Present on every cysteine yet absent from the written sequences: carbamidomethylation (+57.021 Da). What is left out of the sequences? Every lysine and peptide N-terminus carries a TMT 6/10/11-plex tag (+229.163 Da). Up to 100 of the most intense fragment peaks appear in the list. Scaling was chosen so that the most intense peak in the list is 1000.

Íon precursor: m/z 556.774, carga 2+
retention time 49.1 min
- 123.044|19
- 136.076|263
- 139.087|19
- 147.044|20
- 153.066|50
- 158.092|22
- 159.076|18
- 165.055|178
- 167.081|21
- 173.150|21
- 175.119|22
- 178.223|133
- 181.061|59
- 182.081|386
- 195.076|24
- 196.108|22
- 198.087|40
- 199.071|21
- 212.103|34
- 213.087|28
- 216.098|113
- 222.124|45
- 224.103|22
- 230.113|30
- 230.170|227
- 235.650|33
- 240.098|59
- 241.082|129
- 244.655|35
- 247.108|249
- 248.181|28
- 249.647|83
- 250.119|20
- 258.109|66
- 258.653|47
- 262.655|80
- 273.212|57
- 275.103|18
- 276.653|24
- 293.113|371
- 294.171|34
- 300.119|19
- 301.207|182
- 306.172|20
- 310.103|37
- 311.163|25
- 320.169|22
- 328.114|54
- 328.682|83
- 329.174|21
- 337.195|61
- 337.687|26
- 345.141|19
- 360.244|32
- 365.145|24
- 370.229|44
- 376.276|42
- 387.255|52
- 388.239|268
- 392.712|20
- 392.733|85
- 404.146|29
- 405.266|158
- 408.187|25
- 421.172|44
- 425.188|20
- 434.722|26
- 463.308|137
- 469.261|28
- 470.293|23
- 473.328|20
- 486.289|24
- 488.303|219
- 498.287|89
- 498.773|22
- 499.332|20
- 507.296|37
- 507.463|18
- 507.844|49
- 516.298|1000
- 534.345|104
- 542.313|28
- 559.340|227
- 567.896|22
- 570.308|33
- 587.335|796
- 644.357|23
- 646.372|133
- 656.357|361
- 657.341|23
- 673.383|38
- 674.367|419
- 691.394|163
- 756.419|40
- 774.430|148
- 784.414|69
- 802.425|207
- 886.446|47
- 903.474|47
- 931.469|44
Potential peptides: {"ASQASQEY": "99%"}
Modified residues: only the fixed ones | Elemental formula: C44[13C]4H74N11[15N]O18 | Cleavages seen: 7 of 7 | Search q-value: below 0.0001 | From protein: Histone H2AX (H2ax, P27661) | Organism: Mus musculus
Fragment matches:
ion	m/z
immonium Y	136.076
internal AS	159.076
y(1)	182.081
internal SQ-H2O	198.087
internal SQ	216.098
internal QE-CO	230.113
intact tag	230.170
internal QE-H2O	240.098
internal QE	258.109
a(1)	273.212
y(2)-H2O	293.113
b(1)	301.207
internal SQE	345.141
a(2)	360.244
b(2)-H2O	370.229
b(2)	388.239
y(3)-H2O	421.172
a(3)	488.303
b(3)-H2O	498.287
b(3)	516.298
a(4)	559.340
b(4)-NH3	570.308
b(4)	587.335
a(5)	646.372
b(5)-H2O	656.357
b(5)-NH3	657.341
b(5)	674.367
a(6)	774.430
b(6)-H2O	784.414
b(6)	802.425
a(7)	903.474
b(7)	931.469

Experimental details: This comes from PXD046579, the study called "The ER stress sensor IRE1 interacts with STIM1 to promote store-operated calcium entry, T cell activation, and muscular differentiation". Species: Mus musculus. Lysis, trypsin digestion, TMT labelling, pooling, Fe-NTA phosphopeptide enrichment; nanoLC C18 180 min gradient on Orbitrap Fusion Lumos, DDA with HCD MS2 in Orbitrap. Conditions of this sample: strain: mouse embryonic fibroblasts; material: cells; medium: 25 mM glucose medium; extract: Fe-NTA phosphopeptide enrichment; mixed genotypes: IRE1 knockout and IRE1 knockout with IRE1-HA re-expression. The protease here was trypsin. Which instrument and fragmentation? Orbitrap Fusion Lumos and HCD.